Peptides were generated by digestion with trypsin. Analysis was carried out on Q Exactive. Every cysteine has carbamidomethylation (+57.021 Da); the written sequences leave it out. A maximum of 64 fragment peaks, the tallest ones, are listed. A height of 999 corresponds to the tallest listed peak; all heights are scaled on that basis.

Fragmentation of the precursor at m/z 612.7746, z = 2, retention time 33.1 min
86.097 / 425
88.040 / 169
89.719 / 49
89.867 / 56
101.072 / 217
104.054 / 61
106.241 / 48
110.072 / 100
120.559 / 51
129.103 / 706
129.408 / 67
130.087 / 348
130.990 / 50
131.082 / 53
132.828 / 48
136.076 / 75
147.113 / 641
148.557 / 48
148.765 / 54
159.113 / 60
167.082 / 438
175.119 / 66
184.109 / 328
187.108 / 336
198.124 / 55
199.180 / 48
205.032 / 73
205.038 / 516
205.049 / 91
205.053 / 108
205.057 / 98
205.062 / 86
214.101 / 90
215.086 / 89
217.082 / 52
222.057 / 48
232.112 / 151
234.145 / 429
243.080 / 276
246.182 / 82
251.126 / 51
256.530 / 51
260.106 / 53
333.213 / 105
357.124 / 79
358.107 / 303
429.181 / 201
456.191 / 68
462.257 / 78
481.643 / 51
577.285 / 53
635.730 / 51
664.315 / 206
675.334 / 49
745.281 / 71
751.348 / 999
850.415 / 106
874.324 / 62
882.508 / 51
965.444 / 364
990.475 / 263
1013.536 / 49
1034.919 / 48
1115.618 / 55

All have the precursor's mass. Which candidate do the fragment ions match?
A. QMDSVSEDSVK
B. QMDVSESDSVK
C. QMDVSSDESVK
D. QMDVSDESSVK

QMDVSSDESVK, labeled C.

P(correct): 0.99
Peak assignments:
88.040  Imm-D
101.072  a1
104.054  Imm-M
129.103  y1-H2O
130.087  y1-NH3
147.113  y1
159.113  internal VS-CO
187.108  internal VS
217.082  internal ES
232.112  a2
243.080  b2-NH3
246.182  y2
260.106  b2
333.213  y3
357.124  b3-H2O
358.107  b3-NH3
456.191  b4-H2O
462.257  y4
577.285  y5
664.315  y6
745.281  b7-H2O
751.348  y7
850.415  y8
874.324  b8-H2O
965.444  y9